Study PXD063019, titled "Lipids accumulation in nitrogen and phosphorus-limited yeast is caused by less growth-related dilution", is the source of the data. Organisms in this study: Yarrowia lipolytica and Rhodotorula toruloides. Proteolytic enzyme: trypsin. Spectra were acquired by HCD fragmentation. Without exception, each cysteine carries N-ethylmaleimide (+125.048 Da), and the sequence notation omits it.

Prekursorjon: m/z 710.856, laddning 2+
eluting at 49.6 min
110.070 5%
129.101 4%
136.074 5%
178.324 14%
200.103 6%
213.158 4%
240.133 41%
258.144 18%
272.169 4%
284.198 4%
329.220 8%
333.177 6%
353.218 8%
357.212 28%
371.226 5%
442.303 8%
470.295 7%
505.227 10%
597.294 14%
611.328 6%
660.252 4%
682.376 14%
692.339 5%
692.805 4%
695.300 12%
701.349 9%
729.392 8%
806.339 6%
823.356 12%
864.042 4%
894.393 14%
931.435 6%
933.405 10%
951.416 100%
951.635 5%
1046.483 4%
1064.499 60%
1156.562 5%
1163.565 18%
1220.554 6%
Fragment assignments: 333.177: y3; 505.227: y5; 695.300: y6; 823.356: y7; 894.393: y8; 951.416: y9; 1064.499: y10; 1163.565: y11; 258.144: b3; 357.212: b4; 470.295: b5; 129.101: y1-18; 933.405: y9-18; 1046.483: y10-18; 240.133: b3-18; 329.220: a4; 442.303: a5; 200.103: int AQ; 213.158: int VL
Candidate: ASVVLGAQW[+3.9949]GDEGK, 90%
PTMs: oxidation to kynurenine on W9; Monoisotopic mass: 1419.6994 Da; From protein: Adenylosuccinate synthetase (Rt10032_c03g1570, A0A511KAZ7); Position in protein: 10-23; Measured neutral mass: 1419.697 Da; Order not shown by the fragments: A1-V3, G10-D11, E12-K14